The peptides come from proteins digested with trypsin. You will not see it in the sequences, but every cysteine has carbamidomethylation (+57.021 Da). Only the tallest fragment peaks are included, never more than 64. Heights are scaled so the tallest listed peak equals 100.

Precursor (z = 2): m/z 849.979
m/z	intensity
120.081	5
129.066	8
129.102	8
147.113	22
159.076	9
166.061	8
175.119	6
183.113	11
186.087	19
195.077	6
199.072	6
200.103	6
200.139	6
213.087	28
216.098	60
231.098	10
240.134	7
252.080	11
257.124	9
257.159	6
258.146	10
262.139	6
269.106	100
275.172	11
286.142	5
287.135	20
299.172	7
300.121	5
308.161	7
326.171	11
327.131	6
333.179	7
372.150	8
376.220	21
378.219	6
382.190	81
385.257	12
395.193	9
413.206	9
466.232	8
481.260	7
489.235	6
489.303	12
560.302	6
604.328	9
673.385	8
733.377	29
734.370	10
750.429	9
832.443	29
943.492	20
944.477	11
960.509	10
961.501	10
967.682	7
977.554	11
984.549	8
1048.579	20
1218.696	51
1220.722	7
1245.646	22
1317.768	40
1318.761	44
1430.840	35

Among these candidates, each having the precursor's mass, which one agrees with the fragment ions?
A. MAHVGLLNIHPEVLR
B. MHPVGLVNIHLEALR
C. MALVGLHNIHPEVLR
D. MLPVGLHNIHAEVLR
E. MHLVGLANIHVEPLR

MHLVGLANIHVEPLR, labeled E. The counts of b and y ions that match are 3 for A, 4 for B, 3 for C, 1 for D and 11 for E.

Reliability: near certain
Annotated peaks: 175.119 -> y1, 385.257 -> y3, 750.429 -> y6, 977.554 -> y8, 1048.579 -> y9, 1218.696 -> y11, 1317.768 -> y12, 1430.840 -> y13, 269.106 -> b2, 382.190 -> b3, 481.260 -> b4, 299.172 -> int. LAN, 308.161 -> int. VEP-H2O, 326.171 -> int. VEP, 1318.761 -> y12 iso1